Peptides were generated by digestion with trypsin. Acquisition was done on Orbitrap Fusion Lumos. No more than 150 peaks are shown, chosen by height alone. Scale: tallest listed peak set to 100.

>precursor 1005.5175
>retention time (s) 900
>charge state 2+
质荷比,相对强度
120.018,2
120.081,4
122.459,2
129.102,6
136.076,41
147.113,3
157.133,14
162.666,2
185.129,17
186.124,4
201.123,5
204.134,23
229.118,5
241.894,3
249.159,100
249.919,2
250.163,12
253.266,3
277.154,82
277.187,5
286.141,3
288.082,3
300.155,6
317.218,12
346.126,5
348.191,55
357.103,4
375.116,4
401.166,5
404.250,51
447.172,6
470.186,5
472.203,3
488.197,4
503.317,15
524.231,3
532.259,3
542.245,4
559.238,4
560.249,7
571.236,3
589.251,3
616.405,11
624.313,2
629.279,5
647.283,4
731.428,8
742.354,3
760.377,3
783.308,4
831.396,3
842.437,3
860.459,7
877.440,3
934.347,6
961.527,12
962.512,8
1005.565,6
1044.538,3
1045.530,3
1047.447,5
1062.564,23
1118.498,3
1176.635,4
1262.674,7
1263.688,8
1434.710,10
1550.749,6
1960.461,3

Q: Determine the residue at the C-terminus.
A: Lysine, symbol K.

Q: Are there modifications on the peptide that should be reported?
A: No.

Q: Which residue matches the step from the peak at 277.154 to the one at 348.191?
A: Measured gap 71.037 versus residue mass 71.037: a match to alanine (A).

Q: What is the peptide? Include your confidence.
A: YIALDGDSLTTEDLVSLGK
Posterior probability: 99%

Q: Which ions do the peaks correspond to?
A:
147.113	y1
204.134	y2
317.218	y3
404.250	y4
503.317	y5
616.405	y6
731.428	y7
961.527	y9
1062.564	y10
1262.674	y12
277.154	b2
348.191	b3
129.102	y1-H2O
186.124	y2-H2O
249.159	a2
157.133	internal-IA-CO
185.129	internal-IA
201.123	internal-SL
229.118	internal-LD
286.141	internal-LDG
288.082	internal-DGD
300.155	internal-ALD
346.126	internal-TED
375.116	internal-DGDS
401.166	internal-LDGD
447.172	internal-TTED
136.076	imm. Y
250.163	a2 isotope
1263.688	y12 isotope

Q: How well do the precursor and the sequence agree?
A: A theoretical m/z of 1005.5175 puts the error at 0.0 ppm.